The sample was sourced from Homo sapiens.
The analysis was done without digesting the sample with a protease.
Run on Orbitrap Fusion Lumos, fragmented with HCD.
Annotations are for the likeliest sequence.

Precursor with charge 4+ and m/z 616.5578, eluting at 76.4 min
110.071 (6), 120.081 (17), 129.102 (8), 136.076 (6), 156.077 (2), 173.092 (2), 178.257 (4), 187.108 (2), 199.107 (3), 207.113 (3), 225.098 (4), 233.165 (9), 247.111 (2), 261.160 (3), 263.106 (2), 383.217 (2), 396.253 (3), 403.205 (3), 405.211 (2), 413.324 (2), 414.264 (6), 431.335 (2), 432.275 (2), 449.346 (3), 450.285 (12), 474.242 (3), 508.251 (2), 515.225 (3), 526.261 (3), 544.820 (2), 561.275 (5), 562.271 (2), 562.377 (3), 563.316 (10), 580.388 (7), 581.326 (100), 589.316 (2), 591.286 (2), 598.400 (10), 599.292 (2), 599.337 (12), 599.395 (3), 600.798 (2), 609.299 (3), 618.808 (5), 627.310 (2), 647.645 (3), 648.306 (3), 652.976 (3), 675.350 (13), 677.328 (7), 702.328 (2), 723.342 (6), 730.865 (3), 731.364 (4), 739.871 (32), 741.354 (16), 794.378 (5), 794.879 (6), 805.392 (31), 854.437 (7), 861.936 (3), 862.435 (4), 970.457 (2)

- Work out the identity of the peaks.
  - imm(H), 110.071
- imm(F), 120.081
- b2, 225.098
- y3, 403.205
- y4, 474.242
- b5-H2O, 508.251
- b5, 526.261
- y5, 561.275
- y10²⁺, 562.271
- b6-H2O, 609.299
- y11²⁺, 618.808
- b6, 627.310
- y6, 648.306
- y12²⁺, 675.350
- b7-H2O, 723.342
- y13-H2O²⁺, 730.865
- y13-NH3²⁺, 731.364
- y13²⁺, 739.871
- b7, 741.354
- y14²⁺, 805.392
- b8, 854.437
- y15²⁺, 861.936
- y15²⁺ iso1, 862.435

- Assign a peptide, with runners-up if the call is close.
  #1 SHSLTTNIMEILRGDFSSANNR	confident, 99%

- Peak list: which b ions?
  b2, b5, b6, b7 and b8.

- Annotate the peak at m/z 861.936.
  Peak m/z 861.936 -> y15²⁺: the last 15 residues (IMEILRGDFSSANNR), charge 2+.